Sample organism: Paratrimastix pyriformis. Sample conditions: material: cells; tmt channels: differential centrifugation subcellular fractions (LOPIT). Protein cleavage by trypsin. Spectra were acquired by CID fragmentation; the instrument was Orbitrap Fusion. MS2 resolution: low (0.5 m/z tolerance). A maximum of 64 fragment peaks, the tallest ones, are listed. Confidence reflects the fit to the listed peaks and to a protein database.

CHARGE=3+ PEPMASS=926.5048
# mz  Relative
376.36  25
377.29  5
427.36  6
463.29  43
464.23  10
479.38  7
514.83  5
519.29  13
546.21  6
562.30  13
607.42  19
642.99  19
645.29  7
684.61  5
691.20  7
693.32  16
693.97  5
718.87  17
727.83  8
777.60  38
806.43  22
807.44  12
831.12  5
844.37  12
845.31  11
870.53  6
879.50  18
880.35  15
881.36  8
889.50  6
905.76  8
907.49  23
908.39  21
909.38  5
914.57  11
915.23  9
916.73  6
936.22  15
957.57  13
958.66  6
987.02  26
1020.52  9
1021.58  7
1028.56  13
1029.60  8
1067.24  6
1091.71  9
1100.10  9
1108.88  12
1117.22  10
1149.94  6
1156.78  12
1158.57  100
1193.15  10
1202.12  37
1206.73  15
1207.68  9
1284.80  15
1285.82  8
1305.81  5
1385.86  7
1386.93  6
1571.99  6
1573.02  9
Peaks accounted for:
376.36 y_1
463.29 y_2
562.30 y_3
806.43 y_5
907.49 y_6
1020.52 y_7
1091.71 y_8
546.21 y_8 2+
1206.73 y_9
1305.81 y_10
519.29 b_3
844.37 b_6
957.57 b_7
1028.56 b_8
1156.78 b_9
607.42 b_10 2+
1284.80 b_11
642.99 b_11 2+
1385.86 b_12
693.32 b_12 2+
1571.99 b_14
879.50 b_16 2+
936.22 b_17 2+
987.02 b_18 2+
1108.88 b_20 2+
1158.57 b_21 2+
889.50 y_6-H2O
684.61 b_12-H2O 2+
727.83 b_13-H2O 2+
777.60 b_14-H2O 2+
870.53 b_16-H2O 2+
377.29 y_1 13C
464.23 y_2 13C
807.44 y_5 13C
958.66 b_7 13C
1021.58 y_7 13C
1029.60 b_8 13C
1207.68 y_9 13C
1285.82 b_11 13C
1386.93 b_12 13C
Sequences that fit:
- (+229.16)-AAFPEVLAQGATSVDALTDEVSK(+229.16) [high, 99%]
Modifications: a TMT 6/10/11-plex tag on the N-terminus and a TMT 6/10/11-plex tag on K23
Chemical formula: C117[13C]8H203N27[15N]2O41
Mass error: +0.9 ppm
From protein: Uncharacterized protein (PAPYR_7973, A0ABQ8UBK2)
Organism: Paratrimastix pyriformis
Residues the ladder does not order: A1-F3, P4-V6, D19-E20